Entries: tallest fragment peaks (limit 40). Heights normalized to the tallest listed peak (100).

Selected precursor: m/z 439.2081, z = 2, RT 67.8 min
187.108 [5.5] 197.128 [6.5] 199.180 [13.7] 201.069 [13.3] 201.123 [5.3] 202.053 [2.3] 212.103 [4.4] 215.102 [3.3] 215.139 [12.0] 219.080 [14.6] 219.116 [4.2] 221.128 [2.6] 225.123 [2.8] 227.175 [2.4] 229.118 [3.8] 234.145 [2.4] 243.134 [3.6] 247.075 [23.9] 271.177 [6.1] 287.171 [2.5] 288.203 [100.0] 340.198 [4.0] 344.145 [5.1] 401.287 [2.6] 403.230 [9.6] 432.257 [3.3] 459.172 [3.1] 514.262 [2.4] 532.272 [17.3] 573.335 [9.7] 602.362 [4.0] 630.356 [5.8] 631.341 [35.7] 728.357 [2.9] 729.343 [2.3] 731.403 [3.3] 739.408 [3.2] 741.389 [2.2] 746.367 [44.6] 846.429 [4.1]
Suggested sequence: MDVEDIR - firm
Modified residues: none; Formula: C35H60N10O14S; Theoretical neutral mass: 876.4011 Da; Precursor error: +0.6 ppm; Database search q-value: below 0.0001; From protein: Endonuclease III (nth, Q8KBS3); Species: Chlorobaculum tepidum
Peak annotations: 187.108: internal-DV-CO, 201.123: internal-VE-CO, 215.102: internal-DV, 219.080: a2, 229.118: internal-VE, 247.075: b2, 271.177: y2-NH3, 288.203: y2, 344.145: internal-DVE, 403.230: y3, 459.172: internal-DVED, 514.262: y4-H2O, 532.272: y4, 631.341: y5, 728.357: y6-H2O, 729.343: y6-NH3, 746.367: y6

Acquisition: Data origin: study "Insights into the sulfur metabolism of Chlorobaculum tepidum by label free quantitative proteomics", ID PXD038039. Sample origin: Chlorobaculum tepidum TLS. Sample details: material: whole cell lysate; time: 40 hours post incubation. The digestion used trypsin. Precursor fragmentation: HCD.